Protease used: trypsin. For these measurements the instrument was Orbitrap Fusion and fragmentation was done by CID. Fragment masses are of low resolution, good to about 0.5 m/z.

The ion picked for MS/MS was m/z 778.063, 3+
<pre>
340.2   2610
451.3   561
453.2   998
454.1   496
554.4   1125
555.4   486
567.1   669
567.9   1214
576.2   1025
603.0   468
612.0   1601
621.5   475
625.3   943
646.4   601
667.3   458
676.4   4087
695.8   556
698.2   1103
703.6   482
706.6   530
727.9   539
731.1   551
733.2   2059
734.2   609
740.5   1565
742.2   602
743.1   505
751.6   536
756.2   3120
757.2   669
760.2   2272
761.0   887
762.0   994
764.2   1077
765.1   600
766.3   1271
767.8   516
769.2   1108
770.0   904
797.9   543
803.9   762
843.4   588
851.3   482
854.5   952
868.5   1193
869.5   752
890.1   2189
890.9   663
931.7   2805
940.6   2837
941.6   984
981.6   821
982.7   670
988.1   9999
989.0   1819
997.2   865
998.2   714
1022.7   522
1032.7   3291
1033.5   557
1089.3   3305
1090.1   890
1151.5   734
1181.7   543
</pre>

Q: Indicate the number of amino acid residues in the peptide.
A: Residue count: 19.

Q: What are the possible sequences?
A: [+304.2071]-QSTGQDTEAELQDATLALH
Posterior probability: 0.99

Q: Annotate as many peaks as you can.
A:
m/z 340.2: y3
m/z 453.2: y4
m/z 554.4: y5
m/z 555.4: y5 isotope
m/z 612.0: b9^2+
m/z 621.5: b3
m/z 625.3: y6
m/z 667.3: b10-H2O^2+
m/z 676.4: b10^2+
m/z 706.6: y13^2+
m/z 733.2: b11^2+
m/z 740.5: y7
m/z 764.2: y14^2+
m/z 854.5: b13^2+
m/z 868.5: y8
m/z 869.5: y8 isotope
m/z 890.1: b14^2+
m/z 931.7: b15-H2O^2+
m/z 940.6: b15^2+
m/z 981.6: y9
m/z 988.1: b16-H2O^2+
m/z 997.2: b16^2+
m/z 1022.7: b7
m/z 1032.7: b17^2+
m/z 1089.3: b18^2+
m/z 1151.5: b8
m/z 1181.7: y11

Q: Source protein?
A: Nectin-2 (NECTIN2, Q92692), residues 110 to 128.

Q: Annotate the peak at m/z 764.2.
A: The signal at m/z 764.2 is annotated y14^2+: the last 14 residues (DTEAELQDATLALH), charge 2+.